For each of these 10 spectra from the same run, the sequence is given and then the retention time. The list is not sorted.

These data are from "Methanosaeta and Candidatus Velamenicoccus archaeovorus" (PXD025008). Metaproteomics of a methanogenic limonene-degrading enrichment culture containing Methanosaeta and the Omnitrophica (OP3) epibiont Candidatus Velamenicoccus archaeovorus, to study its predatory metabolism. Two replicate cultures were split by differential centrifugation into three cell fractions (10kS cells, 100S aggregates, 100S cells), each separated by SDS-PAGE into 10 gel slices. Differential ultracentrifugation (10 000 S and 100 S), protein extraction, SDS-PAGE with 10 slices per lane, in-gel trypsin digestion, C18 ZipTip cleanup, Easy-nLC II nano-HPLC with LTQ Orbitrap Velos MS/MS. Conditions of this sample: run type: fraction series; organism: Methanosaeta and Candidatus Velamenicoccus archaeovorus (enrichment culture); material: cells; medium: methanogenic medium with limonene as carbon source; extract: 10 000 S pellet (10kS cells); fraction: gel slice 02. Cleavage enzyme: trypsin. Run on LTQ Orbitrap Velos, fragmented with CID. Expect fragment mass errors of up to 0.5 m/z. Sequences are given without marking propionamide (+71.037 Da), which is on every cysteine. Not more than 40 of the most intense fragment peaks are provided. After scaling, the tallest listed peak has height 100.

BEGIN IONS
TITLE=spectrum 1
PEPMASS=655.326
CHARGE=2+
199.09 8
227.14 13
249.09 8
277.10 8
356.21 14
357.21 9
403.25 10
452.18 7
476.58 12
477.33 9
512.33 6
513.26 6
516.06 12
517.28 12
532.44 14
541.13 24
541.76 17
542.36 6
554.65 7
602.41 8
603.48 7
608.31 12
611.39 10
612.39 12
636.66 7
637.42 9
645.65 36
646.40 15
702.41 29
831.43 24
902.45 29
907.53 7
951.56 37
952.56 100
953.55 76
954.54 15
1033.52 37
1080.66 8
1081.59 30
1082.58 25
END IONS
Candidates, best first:
* YLMAEGELGQAK, secure
Labelled peaks: 403.25 (y4), 702.41 (y7 +GEL), 831.43 (y8 +E), 902.45 (y9 +A), 1033.52 (y10 +M), 517.28 (y10++), 277.10 (b2 +YL), 608.31 (b5 +MAE), 907.53 (b8 +GEL), 249.09 (a2)
RT: 38.2 min

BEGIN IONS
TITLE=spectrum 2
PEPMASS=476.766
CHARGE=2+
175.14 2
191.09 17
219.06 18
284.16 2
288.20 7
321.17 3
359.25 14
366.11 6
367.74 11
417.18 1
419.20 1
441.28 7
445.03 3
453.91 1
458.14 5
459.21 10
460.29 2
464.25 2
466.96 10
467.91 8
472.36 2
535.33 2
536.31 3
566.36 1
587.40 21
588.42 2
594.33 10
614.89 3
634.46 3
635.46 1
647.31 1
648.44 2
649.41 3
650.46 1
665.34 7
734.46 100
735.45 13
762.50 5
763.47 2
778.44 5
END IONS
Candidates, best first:
* AFFDLALR, secure
Labelled peaks: 175.14 (y1 +R), 288.20 (y2 +L), 359.25 (y3 +A), 472.36 (y4 +L), 587.40 (y5 +D), 734.46 (y6 +F), 367.74 (y6++), 441.28 (y7++ +F), 219.06 (b2 +AF), 366.11 (b3 +F), 594.33 (b5 +DL), 665.34 (b6 +A), 778.44 (b7 +L), 647.31 (b6-H2O), 191.09 (a2), 588.42 (y5 13C), 735.45 (y6 13C)
RT: 63.6 min

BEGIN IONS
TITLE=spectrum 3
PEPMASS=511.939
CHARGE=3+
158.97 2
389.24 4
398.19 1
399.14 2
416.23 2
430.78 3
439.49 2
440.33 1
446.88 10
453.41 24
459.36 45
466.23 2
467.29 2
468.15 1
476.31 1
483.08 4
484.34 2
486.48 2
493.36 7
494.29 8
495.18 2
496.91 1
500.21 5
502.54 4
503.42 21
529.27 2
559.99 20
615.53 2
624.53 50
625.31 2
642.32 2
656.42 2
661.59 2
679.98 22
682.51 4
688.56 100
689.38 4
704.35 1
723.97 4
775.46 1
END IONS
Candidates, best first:
* SAQELLDEFGLRR, secure
Labelled peaks: 389.24 (y6++), 446.88 (y7++ +D), 503.42 (y8++ +L), 559.99 (y9++ +L), 624.53 (y10++ +E), 688.56 (y11++ +Q), 459.36 (y11+++), 723.97 (y12++ +A), 158.97 (b2 +SA), 416.23 (b4 +QE), 529.27 (b5 +L), 642.32 (b6 +L), 484.34 (y4-NH3), 494.29 (y8-H2O++), 453.41 (y11-H2O+++)
RT: 61.0 min

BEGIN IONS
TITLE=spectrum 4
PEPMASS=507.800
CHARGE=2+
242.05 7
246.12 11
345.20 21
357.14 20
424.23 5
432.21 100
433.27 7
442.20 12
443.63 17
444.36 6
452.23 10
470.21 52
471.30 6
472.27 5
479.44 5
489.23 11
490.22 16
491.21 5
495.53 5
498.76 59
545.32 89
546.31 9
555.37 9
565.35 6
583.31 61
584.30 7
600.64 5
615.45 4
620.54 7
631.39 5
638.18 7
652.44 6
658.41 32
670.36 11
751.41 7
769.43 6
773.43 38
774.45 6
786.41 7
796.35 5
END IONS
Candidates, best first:
* AGLDLISVAR, secure
Labelled peaks: 246.12 (y2 +AR), 345.20 (y3 +V), 432.21 (y4 +S), 545.32 (y5 +I), 658.41 (y6 +L), 773.43 (y7 +D), 443.63 (y8++ +L), 242.05 (b3 +AGL), 357.14 (b4 +D), 470.21 (b5 +L), 583.31 (b6 +I), 670.36 (b7 +S), 769.43 (b8 +V), 452.23 (b5-H2O), 565.35 (b6-H2O), 652.44 (b7-H2O), 751.41 (b8-H2O), 442.20 (a5), 498.76 (parent-H2O++), 433.27 (y4 13C), 471.30 (b5 13C), 546.31 (y5 13C), 584.30 (b6 13C), 774.45 (y7 13C)
RT: 50.3 min

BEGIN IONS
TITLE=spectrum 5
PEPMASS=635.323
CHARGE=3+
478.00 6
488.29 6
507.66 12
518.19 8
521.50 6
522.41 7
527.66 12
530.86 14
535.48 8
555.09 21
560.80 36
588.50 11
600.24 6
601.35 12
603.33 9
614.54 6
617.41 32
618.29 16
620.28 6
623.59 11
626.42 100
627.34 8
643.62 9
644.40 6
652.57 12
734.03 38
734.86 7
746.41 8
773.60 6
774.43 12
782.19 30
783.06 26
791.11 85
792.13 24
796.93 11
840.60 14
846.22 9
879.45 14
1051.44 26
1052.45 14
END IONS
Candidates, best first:
* [Gln->pyro-Glu]-QIVNYQDKWEENKVK, secure
Labelled peaks: 488.29 (y4), 617.41 (y5 +E), 746.41 (y6 +E), 530.86 (y8++ +KW), 588.50 (y9++ +D), 652.57 (y10++ +Q), 734.03 (y11++ +Y), 791.11 (y12++ +N), 840.60 (y13++ +V), 560.80 (y13+++), 601.35 (b5), 879.45 (b14++), 600.24 (y5-NH3), 618.29 (y5 13C)
RT: 40.7 min

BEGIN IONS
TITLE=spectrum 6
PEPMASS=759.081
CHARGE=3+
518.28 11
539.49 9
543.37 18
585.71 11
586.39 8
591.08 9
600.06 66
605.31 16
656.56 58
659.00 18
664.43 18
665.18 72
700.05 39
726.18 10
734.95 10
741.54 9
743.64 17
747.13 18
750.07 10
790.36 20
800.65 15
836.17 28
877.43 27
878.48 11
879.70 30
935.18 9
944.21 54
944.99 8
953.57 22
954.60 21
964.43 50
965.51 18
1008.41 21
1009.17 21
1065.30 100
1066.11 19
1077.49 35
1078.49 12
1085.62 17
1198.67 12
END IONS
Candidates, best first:
* ASRPILYIGGGIISSNASEELK, secure
Labelled peaks: 518.28 (y4), 605.31 (y5 +S), 790.36 (y7 +NA), 877.43 (y8 +S), 964.43 (y9 +S), 1077.49 (y10 +I), 539.49 (y10++), 1085.62 (b11), 543.37 (b11++), 1198.67 (b12 +I), 600.06 (b12++), 656.56 (b13++ +I), 700.05 (b14++ +S), 743.64 (b15++ +S), 800.65 (b16++ +N), 836.17 (b17++ +A), 879.70 (b18++ +S), 944.21 (b19++ +E), 1008.41 (b20++ +E), 1065.30 (b21++ +L), 953.57 (b9-H2O), 591.08 (b12-H2O++), 935.18 (b19-H2O++), 878.48 (y8 13C), 965.51 (y9 13C), 1078.49 (y10 13C)
RT: 55.7 min

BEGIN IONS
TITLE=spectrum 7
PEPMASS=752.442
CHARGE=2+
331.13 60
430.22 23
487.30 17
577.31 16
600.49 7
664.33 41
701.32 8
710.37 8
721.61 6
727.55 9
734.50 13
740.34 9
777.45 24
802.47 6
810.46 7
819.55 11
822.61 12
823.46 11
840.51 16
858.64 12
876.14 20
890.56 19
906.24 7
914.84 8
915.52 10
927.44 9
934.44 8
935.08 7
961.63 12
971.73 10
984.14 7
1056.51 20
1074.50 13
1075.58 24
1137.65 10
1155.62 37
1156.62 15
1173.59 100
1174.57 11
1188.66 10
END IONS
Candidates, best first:
* TTLLNALLSFVPSK, secure
Labelled peaks: 331.13 (y3 +PSK), 430.22 (y4 +V), 577.31 (y5 +F), 664.33 (y6 +S), 777.45 (y7 +L), 890.56 (y8 +L), 961.63 (y9 +A), 1075.58 (y10 +N), 1188.66 (y11 +L), 840.51 (b8), 927.44 (b9 +S), 1074.50 (b10 +F), 1173.59 (b11 +V), 710.37 (b7-NH3), 1056.51 (b10-H2O), 1155.62 (b11-H2O), 1174.57 (b11 13C)
RT: 75.8 min

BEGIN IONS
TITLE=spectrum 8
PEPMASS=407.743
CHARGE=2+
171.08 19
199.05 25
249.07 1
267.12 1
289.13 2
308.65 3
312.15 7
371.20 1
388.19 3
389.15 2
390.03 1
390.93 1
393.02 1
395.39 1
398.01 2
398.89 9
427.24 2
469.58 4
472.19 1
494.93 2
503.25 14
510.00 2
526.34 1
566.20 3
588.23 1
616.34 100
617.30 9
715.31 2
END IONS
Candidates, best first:
* VVLDVNR, secure
Labelled peaks: 289.13 (y2 +NR), 388.19 (y3 +V), 503.25 (y4 +D), 616.34 (y5 +L), 308.65 (y5++), 199.05 (b2 +VV), 312.15 (b3 +L), 427.24 (b4 +D), 526.34 (b5 +V), 171.08 (a2), 398.89 (parent-H2O++), 617.30 (y5 13C)
RT: 24.5 min

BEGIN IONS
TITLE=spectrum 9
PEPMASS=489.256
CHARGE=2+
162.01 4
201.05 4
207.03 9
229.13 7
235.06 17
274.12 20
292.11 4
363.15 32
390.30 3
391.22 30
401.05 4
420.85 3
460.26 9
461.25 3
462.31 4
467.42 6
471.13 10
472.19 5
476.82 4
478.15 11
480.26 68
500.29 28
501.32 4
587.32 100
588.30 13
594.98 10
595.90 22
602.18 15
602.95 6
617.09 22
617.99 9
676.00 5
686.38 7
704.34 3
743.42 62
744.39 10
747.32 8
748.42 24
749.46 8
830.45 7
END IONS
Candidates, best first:
* FSGVSPEVR, secure
Labelled peaks: 500.29 (y4), 587.32 (y5 +S), 743.42 (y7 +GV), 830.45 (y8 +S), 235.06 (b2 +FS), 292.11 (b3 +G), 391.22 (b4 +V), 478.15 (b5 +S), 704.34 (b7 +PE), 460.26 (b5-H2O), 207.03 (a2), 274.12 (b3-H2O or y2), 363.15 (y7-H2O++ or a4), 480.26 (parent-H2O++), 501.32 (y4 13C), 588.30 (y5 13C), 744.39 (y7 13C)
RT: 25.6 min

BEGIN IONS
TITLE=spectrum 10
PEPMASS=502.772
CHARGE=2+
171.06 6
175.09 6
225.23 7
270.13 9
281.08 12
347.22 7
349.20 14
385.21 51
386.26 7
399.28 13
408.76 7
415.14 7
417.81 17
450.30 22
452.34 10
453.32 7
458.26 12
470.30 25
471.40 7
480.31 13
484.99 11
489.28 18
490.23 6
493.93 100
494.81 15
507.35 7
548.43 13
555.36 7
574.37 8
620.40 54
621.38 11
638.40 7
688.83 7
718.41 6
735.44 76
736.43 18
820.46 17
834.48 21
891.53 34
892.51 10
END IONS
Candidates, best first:
* IGVDLGTSSR, secure
Labelled peaks: 175.09 (y1 +R), 349.20 (y3 +SS), 450.30 (y4 +T), 507.35 (y5 +G), 620.40 (y6 +L), 735.44 (y7 +D), 834.48 (y8 +V), 417.81 (y8++), 891.53 (y9 +G), 171.06 (b2 +IG), 270.13 (b3 +V), 385.21 (b4 +D), 555.36 (b6 +LG), 489.28 (y5-H2O), 718.41 (y7-NH3), 408.76 (y8-H2O++), 480.31 (b5-H2O), 638.40 (b7-H2O), 493.93 (parent-H2O++), 386.26 (b4 13C), 621.38 (y6 13C), 736.43 (y7 13C), 892.51 (y9 13C)
RT: 31.3 min